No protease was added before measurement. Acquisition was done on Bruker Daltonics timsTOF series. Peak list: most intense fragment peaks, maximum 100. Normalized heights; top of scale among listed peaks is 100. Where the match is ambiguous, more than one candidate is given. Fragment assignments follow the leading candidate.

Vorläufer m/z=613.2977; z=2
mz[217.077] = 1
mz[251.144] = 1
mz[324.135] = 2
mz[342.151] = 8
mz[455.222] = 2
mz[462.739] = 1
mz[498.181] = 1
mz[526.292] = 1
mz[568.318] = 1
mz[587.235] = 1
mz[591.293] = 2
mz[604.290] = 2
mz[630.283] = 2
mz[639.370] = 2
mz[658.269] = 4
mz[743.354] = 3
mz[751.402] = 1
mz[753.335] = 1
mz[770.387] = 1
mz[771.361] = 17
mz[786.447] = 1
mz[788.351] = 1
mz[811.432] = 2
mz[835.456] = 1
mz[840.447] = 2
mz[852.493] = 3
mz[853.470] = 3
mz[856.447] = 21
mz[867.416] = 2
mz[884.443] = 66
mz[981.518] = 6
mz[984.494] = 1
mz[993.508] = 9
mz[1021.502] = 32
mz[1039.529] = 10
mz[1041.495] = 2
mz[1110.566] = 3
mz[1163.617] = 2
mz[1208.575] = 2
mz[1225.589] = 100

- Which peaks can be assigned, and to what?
  217.077 a2, 251.144 internal LH, 342.151 y2, 568.318 y4, 587.235 b5, 604.290 precursor-18^2, 630.283 a6, 639.370 y5, 658.269 b6, 743.354 a7, 753.335 b7-18, 771.361 b7, 835.456 y7-17, 852.493 y7, 856.447 a8, 867.416 b8-17, 884.443 b8, 981.518 y8, 993.508 a9, 1021.502 b9, 1110.566 y9, 1225.589 precursor

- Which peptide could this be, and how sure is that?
  DEEGRALLHW (99%)

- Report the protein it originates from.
  Acyl-CoA-binding domain-containing protein 6 (ACBD6, Q9BR61), residues 189 to 198.

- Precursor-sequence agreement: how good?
  Calculated m/z 613.3016 implies an error of -6.4 ppm.

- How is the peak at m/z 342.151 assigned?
  It is y2 at m/z 342.151: the last 2 residues (HW), charge 1+.

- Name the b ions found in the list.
  b5, b6, b7, b8 and b9.